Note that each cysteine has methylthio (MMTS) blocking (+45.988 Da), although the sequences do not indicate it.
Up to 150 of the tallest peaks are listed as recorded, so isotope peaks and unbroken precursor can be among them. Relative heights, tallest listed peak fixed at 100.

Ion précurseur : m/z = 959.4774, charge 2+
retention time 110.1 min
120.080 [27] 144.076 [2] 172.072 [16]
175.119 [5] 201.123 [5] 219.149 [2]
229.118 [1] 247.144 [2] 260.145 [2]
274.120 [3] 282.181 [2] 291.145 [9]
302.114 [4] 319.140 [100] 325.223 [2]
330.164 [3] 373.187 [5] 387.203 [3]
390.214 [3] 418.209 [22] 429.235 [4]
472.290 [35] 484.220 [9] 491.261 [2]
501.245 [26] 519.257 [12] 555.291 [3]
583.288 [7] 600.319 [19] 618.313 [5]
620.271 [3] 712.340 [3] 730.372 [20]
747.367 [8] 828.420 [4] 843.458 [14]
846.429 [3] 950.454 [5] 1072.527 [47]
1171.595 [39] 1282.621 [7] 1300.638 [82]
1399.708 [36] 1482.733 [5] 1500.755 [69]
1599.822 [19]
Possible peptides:
1. NGFVTVEVNDIEEPSLR | almost certain, 99%
Modifications: none
Matched intensity: 93%
Bond coverage: 11 of 16
Observed mass: 1916.940 Da
Residues whose order the peaks leave open: N1-G2, N9-D10, P14-L16
Peak assignments: 120.080 [immonium F], 144.076 [a2], 172.072 [b2], 175.119 [y1], 201.123 [internal-VT], 219.149 [internal-FV-28], 229.118 [internal-VE], 247.144 [internal-FV], 291.145 [a3], 302.114 [b3-17], 319.140 [b3], 330.164 [internal-TVE], 390.214 [a4], 418.209 [b4], 429.235 [internal-VTVE], 472.290 [y4], 491.261 [a5], 501.245 [b5-18], 519.257 [b5], 600.319 [b6-18], 730.372 [y6], 747.367 [b7], 828.420 [b8-18], 843.458 [y7], 846.429 [b8], 1072.527 [y9], 1171.595 [y10], 1282.621 [y11-18], 1300.638 [y11], 1399.708 [y12], 1482.733 [y13-18], 1500.755 [y13], 1599.822 [y14]

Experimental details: The sample under study is from Heligmosomoides polygyrus bakeri. The study compares the excretory-secretory proteins of Heligmosomoides polygyrus bakeri fourth-stage larvae, males and females, that developed in mice with dextran sulphate sodium-induced colitis or in untreated control mice. Larvae were collected six days after infection, cultured by sex, and their secreted proteins identified by LC-MS/MS. Sample conditions: material: excretory-secretory products; time: L4 stage (6 days post infection). Digest: trypsin. Source instrument: LTQ Orbitrap Elite.